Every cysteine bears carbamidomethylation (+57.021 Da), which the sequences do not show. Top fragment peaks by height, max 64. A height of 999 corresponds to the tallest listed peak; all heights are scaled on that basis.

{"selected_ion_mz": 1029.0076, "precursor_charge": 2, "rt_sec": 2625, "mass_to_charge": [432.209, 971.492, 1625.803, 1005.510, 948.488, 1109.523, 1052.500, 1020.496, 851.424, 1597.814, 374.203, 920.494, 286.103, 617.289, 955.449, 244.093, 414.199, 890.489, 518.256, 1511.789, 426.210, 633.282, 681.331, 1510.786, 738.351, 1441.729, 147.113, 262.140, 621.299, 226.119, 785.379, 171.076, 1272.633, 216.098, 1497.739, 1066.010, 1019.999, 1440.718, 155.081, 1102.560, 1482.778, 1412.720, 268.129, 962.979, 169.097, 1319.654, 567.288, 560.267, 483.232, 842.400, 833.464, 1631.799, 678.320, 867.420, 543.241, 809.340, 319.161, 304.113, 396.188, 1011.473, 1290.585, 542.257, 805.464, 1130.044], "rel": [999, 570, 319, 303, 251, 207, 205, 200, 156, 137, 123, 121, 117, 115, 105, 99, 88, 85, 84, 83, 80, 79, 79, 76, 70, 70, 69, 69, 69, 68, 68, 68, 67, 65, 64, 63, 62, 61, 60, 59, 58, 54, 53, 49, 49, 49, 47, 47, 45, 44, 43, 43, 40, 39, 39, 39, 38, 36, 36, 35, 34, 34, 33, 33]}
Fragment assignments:
- 147.113: y1
- 262.140: y2
- 319.161: y3
- 432.209: y4
- 560.267: y5
- 617.289: y6
- 785.379: y8
- 842.400: y9
- 955.449: y10
- 1052.500: y11
- 1109.523: y12
- 1319.654: y14
- 1631.799: y18
- 971.492: y21++
- 426.210: b4
- 483.232: b5
- 681.331: b7
- 738.351: b8
- 948.488: b10
- 1005.510: b11
- 1102.560: b12
- 1272.633: b14
- 1440.718: b16
- 1497.739: b17
- 1625.803: b18
- 414.199: y4-H2O
- 542.257: y5-H2O
- 543.241: y5-NH3
- 962.979: y21-NH3++
- 920.494: a10
- 1412.720: a16
- 1597.814: a18
- 1019.999: precursor-H2O++
- 1020.496: precursor-NH3++
- 155.081: internal GP
- 169.097: internal PA
- 171.076: internal P(+15.99)G
- 226.119: internal GPA
- 268.129: internal GPP(+15.99)
- 286.103: internal P(+15.99)GD
- 396.188: internal P(+15.99)GPAG
- 1441.729: b16 M+1
Proposed peptides:
1. DGPRGPTGPIGPP(+15.99)GPAGQP(+15.99)GDK (90%)
Calculated mass: 2055.9974 Da
Mass error: +1.6 ppm
Share of listed intensity explained: 79%
Protein match: Collagen alpha-1(III) chain (COL3A1, P02461)
Location: 758-779
Taxon: Homo sapiens
Neutral mass: 2056.001 Da

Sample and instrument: Sample origin: Homo sapiens. Conditions of this sample: material: normal distant gastric mucosa ECM (decellularized); clinical group: gastric adenocarcinoma patient. The digestion used trypsin. Spectra from Q Exactive, fragmentation method HCD.